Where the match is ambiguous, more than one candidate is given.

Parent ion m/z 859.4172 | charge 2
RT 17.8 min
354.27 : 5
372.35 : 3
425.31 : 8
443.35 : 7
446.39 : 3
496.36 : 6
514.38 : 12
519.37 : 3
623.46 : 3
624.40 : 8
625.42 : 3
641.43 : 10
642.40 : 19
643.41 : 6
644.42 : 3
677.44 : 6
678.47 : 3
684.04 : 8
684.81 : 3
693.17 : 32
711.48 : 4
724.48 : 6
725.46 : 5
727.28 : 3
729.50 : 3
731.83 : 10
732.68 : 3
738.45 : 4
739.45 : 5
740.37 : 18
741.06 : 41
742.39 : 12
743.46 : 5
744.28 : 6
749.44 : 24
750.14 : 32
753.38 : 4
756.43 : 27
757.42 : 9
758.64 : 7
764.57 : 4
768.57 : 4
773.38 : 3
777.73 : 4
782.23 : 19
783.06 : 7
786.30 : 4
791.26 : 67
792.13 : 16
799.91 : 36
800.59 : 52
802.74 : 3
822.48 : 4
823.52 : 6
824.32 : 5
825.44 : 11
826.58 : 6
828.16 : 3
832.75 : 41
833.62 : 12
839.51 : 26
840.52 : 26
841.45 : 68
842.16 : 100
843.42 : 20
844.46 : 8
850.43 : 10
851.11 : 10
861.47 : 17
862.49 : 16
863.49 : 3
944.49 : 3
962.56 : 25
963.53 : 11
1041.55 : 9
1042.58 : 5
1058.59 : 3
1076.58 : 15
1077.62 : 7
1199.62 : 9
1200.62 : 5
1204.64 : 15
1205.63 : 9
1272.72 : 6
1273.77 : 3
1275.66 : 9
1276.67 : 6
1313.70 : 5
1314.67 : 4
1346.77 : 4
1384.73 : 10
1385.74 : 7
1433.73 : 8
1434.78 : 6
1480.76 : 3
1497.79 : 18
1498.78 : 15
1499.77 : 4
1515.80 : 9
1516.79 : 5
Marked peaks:
* 519.37 = y5
* 677.44 = y7
* 764.57 = y8
* 861.47 = y9
* 962.56 = y10
* 1076.58 = y11
* 1204.64 = y12
* 1275.66 = y13
* 1346.77 = y14
* 1433.73 = y15
* 372.35 = b5
* 443.35 = b6
* 514.38 = b7
* 642.40 = b8
* 756.43 = b9
* 1041.55 = b12
* 1199.62 = b14
* 1313.70 = b15
* 1384.73 = b16
* 1497.79 = b17
* 843.42 = y9-H2O
* 944.49 = y10-H2O
* 1058.59 = y11-H2O
* 354.27 = b5-H2O
* 425.31 = b6-H2O
* 496.36 = b7-H2O
* 624.40 = b8-H2O
* 738.45 = b9-H2O
* 739.45 = b9-NH3
* 839.51 = b10-H2O
* 1480.76 = b17-NH3
* 850.43 = precursor-H2O^2
* 643.41 = b8+i
* 678.47 = y7+i
* 757.42 = b9+i
* 963.53 = y10+i
* 1042.58 = b12+i
* 1077.62 = y11+i
* 1200.62 = b14+i
* 1205.63 = y12+i
* 1276.67 = y13+i
* 1314.67 = b15+i
* 1385.74 = b16+i
* 1434.78 = y15+i
* 1498.78 = b17+i
Candidate sequences:
- AAAASAAQNTPSGTNALTT (99%)
Molecular formula: C69H116N22O29
Protein's organism: Homo sapiens

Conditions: Sampled organism(s): Homo sapiens. The protein sample was treated with chymotrypsin for digestion. Peptides were fragmented with CID and the spectra were recorded on Orbitrap Fusion Lumos. Low-resolution MS/MS; allow 0.5 m/z on fragment masses.